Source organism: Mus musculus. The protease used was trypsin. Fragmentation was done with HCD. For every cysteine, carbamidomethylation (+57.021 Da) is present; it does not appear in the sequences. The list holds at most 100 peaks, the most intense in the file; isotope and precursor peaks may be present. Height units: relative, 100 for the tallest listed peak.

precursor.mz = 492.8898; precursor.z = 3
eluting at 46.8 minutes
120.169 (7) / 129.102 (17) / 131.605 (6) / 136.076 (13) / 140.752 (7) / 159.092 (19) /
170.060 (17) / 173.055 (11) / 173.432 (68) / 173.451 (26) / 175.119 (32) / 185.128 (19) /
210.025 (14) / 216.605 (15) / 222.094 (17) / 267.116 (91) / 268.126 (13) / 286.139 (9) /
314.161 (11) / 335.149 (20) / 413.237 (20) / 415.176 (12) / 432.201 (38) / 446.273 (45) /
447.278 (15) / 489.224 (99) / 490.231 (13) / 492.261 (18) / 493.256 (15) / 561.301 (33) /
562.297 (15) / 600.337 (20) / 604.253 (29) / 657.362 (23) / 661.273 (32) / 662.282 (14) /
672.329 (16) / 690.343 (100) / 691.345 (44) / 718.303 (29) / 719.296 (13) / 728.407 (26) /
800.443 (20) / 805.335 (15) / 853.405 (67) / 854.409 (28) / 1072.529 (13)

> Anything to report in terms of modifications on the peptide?
Yes (deamidation on N9).

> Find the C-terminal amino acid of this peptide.
Arginine, symbol R.

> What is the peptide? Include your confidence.
WKEEVSGGN[+0.9840]GPCR, high

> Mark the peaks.
159.092 → Imm-W
175.119 → y1
216.605 → y3^2
335.149 → y2
415.176 → y3-NH3
432.201 → y3
489.224 → y4
490.231 → y4 isotope
604.253 → y5
661.273 → y6
662.282 → y6 isotope
672.329 → b5
718.303 → y7
805.335 → y8

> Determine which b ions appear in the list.
b5.

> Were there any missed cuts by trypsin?
Yes; the enzyme missed 1, after K2.